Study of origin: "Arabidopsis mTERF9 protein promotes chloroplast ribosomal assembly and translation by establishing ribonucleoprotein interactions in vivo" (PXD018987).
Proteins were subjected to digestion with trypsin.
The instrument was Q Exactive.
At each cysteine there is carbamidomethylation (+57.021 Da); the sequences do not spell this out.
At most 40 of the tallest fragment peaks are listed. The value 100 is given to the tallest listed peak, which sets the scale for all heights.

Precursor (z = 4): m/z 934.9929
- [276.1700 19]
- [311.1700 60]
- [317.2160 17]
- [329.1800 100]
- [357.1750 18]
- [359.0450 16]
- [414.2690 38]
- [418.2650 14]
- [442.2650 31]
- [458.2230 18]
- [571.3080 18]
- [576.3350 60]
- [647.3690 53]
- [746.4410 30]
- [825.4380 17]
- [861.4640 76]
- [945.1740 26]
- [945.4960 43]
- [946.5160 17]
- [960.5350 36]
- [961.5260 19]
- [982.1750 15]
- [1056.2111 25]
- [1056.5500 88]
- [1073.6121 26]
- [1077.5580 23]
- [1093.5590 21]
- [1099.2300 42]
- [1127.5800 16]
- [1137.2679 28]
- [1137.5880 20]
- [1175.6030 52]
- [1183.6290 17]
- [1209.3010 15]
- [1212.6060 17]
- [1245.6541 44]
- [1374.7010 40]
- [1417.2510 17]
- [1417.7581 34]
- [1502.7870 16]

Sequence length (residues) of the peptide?
Number of residues: 34.

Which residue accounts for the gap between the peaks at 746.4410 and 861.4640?
The gap equals 115.0230 and corresponds to aspartate (D), which has a residue mass of 115.0269.

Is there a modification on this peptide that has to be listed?
No, none.

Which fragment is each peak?
317.22,y3
418.27,y4
576.34,y6
647.37,y7
746.44,y8
861.46,y9
960.54,y10
1073.61,y11
1245.65,y13
1374.70,y14
1502.79,y15
825.44,y16++
946.52,y18++
1077.56,y20++
1183.63,y22++
1417.25,y26++
945.17,y26+++
1056.21,y29+++
1099.23,y30+++
329.18,b3
442.27,b4
571.31,b5
311.17,b3-H2O
414.27,a4
276.17,internal FK
357.18,internal NIE
458.22,internal TNIE
1056.55,y29+++ iso1
1417.76,y26++ iso1

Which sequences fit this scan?
LTNIEGFEPNQKLVFDEIFKEGDLVDVAGTTIGK, 99%